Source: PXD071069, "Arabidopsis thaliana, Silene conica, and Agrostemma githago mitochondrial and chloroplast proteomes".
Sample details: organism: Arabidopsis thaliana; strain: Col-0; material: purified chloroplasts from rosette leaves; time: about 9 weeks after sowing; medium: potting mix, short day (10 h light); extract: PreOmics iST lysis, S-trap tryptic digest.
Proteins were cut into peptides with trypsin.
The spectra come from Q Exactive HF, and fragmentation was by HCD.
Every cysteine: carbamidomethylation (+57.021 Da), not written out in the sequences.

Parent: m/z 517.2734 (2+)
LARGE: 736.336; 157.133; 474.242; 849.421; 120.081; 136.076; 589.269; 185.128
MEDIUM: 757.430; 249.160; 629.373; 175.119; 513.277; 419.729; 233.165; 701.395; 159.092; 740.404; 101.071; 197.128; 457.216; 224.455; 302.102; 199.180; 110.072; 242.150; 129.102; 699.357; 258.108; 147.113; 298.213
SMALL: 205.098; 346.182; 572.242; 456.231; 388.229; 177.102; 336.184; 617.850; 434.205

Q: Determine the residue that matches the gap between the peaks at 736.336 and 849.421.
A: The step is 113.085; leucine or isoleucine (L/I) has residue mass 113.084 and matches it.

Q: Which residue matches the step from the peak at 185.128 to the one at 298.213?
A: Here the gap is 113.085, a match for leucine or isoleucine (L/I) with its residue mass of 113.084.

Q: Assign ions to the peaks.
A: 175.119 y1, 346.182 y3, 474.242 y4, 589.269 y5, 736.336 y6, 849.421 y7, 185.128 b2, 298.213 b3, 456.231 y4-H2O, 457.216 y4-NH3, 572.242 y5-NH3, 157.133 a2, 101.071 Q immonium, 120.081 F immonium

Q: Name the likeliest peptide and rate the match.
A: ALIFDQGNR [confident]

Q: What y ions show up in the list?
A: y1, y3, y4, y5, y6 and y7.